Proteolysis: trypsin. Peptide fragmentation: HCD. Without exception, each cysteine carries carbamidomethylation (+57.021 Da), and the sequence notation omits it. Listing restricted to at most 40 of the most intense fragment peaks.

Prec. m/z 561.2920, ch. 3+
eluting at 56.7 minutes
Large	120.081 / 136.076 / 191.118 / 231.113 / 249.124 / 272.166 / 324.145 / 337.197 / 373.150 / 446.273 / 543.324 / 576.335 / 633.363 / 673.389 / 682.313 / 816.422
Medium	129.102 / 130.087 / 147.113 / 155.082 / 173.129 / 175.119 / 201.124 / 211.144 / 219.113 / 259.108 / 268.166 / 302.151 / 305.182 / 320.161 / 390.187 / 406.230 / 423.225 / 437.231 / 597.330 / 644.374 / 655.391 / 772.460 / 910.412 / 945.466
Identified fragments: y1-H2O 129.10, y1-NH3 130.09, y1 147.11, internal PGL 268.17, y3 305.18, b2 324.15, y7^2 337.20, b6^2 390.19, y4 406.23, b3 437.23, y6 576.34, y7 673.39, b5 682.31, y8 772.46, b7 910.41
Top candidate: WHLMNPMVPGLTGTK
How sure: near certain, 99%
Next best: none
PTMs: none | Formula: C76H120N20O19S2 | Intensity explained: 42% | Bonds covered: 10 of 14 | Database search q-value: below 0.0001 | Measured neutral mass: 1680.854 Da | Residues whose order the peaks leave open: W1-H2, M4-N5, G10-L11, G13-T14